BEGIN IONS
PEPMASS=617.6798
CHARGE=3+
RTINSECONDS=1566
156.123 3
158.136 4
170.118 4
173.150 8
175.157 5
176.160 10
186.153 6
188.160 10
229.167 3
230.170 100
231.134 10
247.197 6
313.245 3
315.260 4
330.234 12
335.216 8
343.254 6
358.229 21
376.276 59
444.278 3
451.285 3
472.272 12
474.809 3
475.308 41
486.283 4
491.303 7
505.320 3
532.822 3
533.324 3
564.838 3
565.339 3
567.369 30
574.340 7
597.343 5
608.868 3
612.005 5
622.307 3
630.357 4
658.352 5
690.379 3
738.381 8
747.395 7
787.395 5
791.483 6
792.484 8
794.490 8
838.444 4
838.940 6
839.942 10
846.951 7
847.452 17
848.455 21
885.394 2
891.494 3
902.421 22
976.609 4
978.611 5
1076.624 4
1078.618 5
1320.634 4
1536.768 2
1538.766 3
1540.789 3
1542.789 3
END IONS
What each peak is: 376.28 -> y1 +K[TMT6plex], 491.30 -> y2 +D, 475.31 -> y4++ +TK[TMT6plex], 532.82 -> y5++ +D, 597.34 -> y6++ +E, 690.38 -> y7++ +W, 358.23 -> b1 +[TMT6plex]-Q, 472.27 -> b2 +N, 658.35 -> b3 +W, 787.40 -> b4 +E, 902.42 -> b5 +D, 738.38 -> b8++ +TK[TMT6plex]D, 885.39 -> b5-NH3, 330.23 -> a1, 444.28 -> a2, 630.36 -> a3, 612.01 -> p-NH3+++, 574.34 -> internal DTK[TMT6plex], 230.17 -> whole tag, 533.32 -> y5++ isotope
Candidate: [TMT6plex]-QNWEDTK[TMT6plex]DK[TMT6plex] (almost certain, 99%)
Monoisotopic mass: 1850.0143 Da; Matched intensity: 55%; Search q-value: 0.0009

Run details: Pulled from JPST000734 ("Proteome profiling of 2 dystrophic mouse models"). The sample was prepared from Mus musculus. Sample details: strain: C57BL/6 background; material: tibialis anterior muscle; health: mixed: healthy and Duchenne muscular dystrophy models; time: 80 weeks of age; multiplexed genotypes: wild type, mdx, mdx52 (3 mice each); fraction: IEF fraction 58. Enzymatic digestion was performed using trypsin. Instrument used: Q Exactive. Fragmentation used: HCD.